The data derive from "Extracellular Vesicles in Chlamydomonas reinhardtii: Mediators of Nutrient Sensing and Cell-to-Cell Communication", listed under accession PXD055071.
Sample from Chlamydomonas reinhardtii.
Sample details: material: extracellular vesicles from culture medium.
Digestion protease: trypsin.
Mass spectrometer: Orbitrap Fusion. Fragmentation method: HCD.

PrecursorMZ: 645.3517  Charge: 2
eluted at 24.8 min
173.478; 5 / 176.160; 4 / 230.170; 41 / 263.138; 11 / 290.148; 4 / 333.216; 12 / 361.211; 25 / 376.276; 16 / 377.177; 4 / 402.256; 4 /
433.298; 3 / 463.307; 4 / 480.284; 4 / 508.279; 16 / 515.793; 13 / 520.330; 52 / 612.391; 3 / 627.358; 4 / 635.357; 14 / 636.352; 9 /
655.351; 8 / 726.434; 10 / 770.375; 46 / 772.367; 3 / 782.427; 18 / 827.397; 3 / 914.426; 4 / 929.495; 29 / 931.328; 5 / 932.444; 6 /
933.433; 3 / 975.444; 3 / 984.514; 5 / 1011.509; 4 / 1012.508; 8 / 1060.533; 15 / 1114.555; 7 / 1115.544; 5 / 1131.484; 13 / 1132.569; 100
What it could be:
1) (tmt)-MFFDGSK(tmt), 0.99
Chemical formula: C54[13C]8H94N10[15N]2O15S; Precursor error: -0.2 ppm; Bond coverage: 6 of 6; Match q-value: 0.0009; Precursor neutral mass: 1288.689 Da; Order taken from the database: none
Fragment annotation:
  520.330 y3
  770.375 b4
  230.170 tag ion
  929.495 y6
  361.211 b1
  782.427 y5
  376.276 y1
  508.279 b2
  635.357 y4
  333.216 a1
  636.352 prec-H2O 2+
  655.351 b3
  914.426 b6
  480.284 a2
  463.307 y2
  627.358 a3
  827.397 b5